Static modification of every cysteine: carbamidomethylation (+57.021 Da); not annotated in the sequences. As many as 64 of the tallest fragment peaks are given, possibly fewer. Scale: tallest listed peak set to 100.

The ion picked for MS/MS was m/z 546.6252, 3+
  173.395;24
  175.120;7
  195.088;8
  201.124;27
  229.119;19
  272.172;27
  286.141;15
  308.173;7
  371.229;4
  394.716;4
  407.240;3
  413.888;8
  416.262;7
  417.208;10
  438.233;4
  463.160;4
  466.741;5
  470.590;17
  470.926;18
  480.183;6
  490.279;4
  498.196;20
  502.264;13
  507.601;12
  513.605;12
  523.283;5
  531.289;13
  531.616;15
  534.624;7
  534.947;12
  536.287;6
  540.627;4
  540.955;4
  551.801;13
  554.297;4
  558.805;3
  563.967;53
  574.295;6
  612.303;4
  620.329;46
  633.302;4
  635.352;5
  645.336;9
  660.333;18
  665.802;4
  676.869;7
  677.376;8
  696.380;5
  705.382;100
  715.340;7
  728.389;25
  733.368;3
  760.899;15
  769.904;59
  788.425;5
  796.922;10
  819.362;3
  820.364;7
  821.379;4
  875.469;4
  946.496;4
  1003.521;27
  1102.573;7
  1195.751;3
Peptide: VEGIHVGASKEDQLR
Est. probability: 99%
Modifications: none
Calculated mass: 1636.8533 Da
Mass error: +0.3 ppm
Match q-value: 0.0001
Measured neutral mass: 1636.854 Da
Order taken from the database: Q13-L14
Fragment ions:
175.12	y1
201.12	a2
229.12	b2
286.14	b3
308.17	int. GIH
394.72	y6²⁺
407.24	int. GIHV
416.26	y3
438.23	y7²⁺
470.59	y13³⁺
470.93	y13³⁺+i
502.26	y9²⁺
513.61	y14³⁺
531.29	y4
536.29	b5
540.63	prec-H2O³⁺
540.96	prec-NH3³⁺
551.80	y10²⁺
554.30	b11²⁺
620.33	y11²⁺
635.35	b6
660.33	y5
676.87	y12²⁺
677.38	y12²⁺+i
696.38	y13-H2O²⁺
705.38	y13²⁺
760.90	y14-H2O²⁺
769.90	y14²⁺
788.43	y6
875.47	y7
946.50	y8
1003.52	y9
1102.57	y10

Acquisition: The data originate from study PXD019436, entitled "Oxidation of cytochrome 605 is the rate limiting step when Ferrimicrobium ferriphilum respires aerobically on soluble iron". The specimen is from Ferrimicrobium acidiphilum DSM 19497. The study asks which respiratory proteins let the acidophilic actinobacterium Ferrimicrobium acidiphilum oxidise extracellular ferrous iron, combining in situ absorbance kinetics on intact cells with genomic and proteomic analysis. For the proteome, a single cell pellet was digested and fractionated offline into 12 fractions, each analysed by LC-MS/MS. The sample: run type: fraction series; strain: DSM 19497; material: cells; fraction: basic reverse phase fraction 05. enzyme=trypsin. Fragmentation: HCD; instrument: Orbitrap Fusion.